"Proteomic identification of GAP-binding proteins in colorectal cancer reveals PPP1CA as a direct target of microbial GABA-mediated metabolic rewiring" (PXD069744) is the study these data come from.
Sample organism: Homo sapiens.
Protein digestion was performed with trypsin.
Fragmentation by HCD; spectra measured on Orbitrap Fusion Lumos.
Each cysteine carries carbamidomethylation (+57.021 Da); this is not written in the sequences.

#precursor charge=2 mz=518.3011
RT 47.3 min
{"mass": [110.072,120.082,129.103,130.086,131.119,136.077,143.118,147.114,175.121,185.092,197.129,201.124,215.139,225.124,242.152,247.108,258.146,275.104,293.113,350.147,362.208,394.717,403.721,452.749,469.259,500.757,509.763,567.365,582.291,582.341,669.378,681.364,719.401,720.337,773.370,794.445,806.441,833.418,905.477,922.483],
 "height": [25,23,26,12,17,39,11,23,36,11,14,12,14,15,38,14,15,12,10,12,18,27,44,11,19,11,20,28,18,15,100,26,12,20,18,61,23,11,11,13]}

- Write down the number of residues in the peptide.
  Residues: 9.

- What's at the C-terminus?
  Lysine, symbol K.

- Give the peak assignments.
  m/z 129.103: y1-H2O
m/z 130.086: y1-NH3
m/z 136.077: Y immonium
m/z 147.114: y1
m/z 225.124: b2-NH3
m/z 242.152: b2
m/z 258.146: y2-NH3
m/z 362.208: y3
m/z 452.749: y8-H2O(2+)
m/z 582.291: y5
m/z 681.364: y6
m/z 794.445: y7
m/z 905.477: y8-NH3

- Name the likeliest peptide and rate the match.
    IQLVGYSQK	confident, 99%

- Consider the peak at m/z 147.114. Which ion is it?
  Ion y1 is the peak at m/z 147.114: the last residue (K), charge 1+.

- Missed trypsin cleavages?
  No missed sites.

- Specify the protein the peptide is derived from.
  Integrator complex subunit 9 (INTS9, Q9NV88), residues 194 to 202.

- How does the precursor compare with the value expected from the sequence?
  The m/z calculates to 518.2953, so the error is +11.2 ppm.